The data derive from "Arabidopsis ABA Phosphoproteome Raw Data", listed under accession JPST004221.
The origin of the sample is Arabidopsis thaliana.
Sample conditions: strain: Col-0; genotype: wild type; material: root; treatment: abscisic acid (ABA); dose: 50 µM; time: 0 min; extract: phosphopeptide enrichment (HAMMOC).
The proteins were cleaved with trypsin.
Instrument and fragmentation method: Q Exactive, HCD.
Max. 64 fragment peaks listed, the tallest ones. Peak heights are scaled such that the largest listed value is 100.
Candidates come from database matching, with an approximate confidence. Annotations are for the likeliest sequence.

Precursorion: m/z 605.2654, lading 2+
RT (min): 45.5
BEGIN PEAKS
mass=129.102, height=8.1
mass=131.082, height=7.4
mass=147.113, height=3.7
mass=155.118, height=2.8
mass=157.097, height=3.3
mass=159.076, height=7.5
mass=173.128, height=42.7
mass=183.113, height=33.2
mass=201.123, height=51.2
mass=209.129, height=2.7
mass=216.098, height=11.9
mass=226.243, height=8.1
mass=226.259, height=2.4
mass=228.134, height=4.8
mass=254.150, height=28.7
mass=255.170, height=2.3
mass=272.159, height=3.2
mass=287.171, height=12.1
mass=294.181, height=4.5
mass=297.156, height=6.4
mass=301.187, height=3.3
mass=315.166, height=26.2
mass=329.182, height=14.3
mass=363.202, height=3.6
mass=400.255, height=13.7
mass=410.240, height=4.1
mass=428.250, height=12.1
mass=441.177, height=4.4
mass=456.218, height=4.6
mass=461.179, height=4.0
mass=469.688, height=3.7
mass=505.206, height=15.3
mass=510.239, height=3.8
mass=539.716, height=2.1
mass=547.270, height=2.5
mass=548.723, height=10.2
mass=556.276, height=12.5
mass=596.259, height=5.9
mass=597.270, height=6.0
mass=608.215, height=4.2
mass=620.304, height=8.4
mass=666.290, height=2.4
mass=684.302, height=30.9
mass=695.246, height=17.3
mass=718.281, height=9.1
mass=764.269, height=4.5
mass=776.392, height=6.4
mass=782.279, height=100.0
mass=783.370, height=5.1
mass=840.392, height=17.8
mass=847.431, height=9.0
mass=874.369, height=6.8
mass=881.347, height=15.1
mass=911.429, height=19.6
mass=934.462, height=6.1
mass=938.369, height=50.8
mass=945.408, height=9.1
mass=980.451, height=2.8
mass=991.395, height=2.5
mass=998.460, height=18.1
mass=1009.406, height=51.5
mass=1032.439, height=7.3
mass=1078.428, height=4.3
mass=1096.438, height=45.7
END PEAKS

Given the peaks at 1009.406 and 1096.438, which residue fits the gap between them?
Subtraction gives 87.032, which matches the residue mass of serine (S) (87.032).

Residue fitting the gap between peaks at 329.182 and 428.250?
Subtraction gives 99.068, which matches the residue mass of valine (V) (99.068).

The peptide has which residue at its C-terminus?
Lysine (K)

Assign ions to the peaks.
129.102 is y1-H2O, 131.082 is int. SA-CO, 147.113 is y1, 157.097 is int. GV, 159.076 is int. SA, 173.128 is a2, 183.113 is b2-H2O, 201.123 is b2, 216.098 is int. SAG, 228.134 is int. AGV, 254.150 is b3-H2O, 272.159 is b3, 294.181 is y2, 301.187 is a4, 315.166 is int. SAGV, 329.182 is b4, 363.202 is y3-H3PO4, 400.255 is a5, 410.240 is b5-H2O, 428.250 is b5, 441.177 is y7^2, 456.218 is y9-H3PO4^2, 461.179 is y3, 469.688 is y8^2, 505.206 is y9^2, 510.239 is y4-H3PO4, 539.716 is y10-H2O^2, 548.723 is y10^2, 556.276 is parent-H3PO4^2, 596.259 is parent-H2O^2, 597.270 is y5-H3PO4, 608.215 is y4, 684.302 is y6-H3PO4, 695.246 is y5, 718.281 is y6-CH4SO, 764.269 is y6-H2O, 782.279 is y6, 783.370 is y7-H3PO4, 840.392 is y8-H3PO4, 874.369 is y8-CH4SO, 881.347 is y7, 911.429 is y9-H3PO4, 938.369 is y8, 945.408 is y9-CH4SO, 991.395 is y9-H2O, 998.460 is y10-H3PO4, 1009.406 is y9, 1032.439 is y10-CH4SO, 1078.428 is y10-H2O, 1096.438 is y10

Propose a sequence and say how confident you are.
ISAGVSSM[Oxidation]S[Phospho]FK (99%)

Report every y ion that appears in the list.
y1, y2, y3, y4, y5, y6, y7, y8, y9 and y10.

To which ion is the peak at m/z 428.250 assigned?
At m/z 428.250: b5, corresponding to the first 5 residues (ISAGV), charge 1+.

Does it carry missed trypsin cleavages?
Count: 0.

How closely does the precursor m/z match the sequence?
m/z (calc) = 605.2647; error = +1.2 ppm.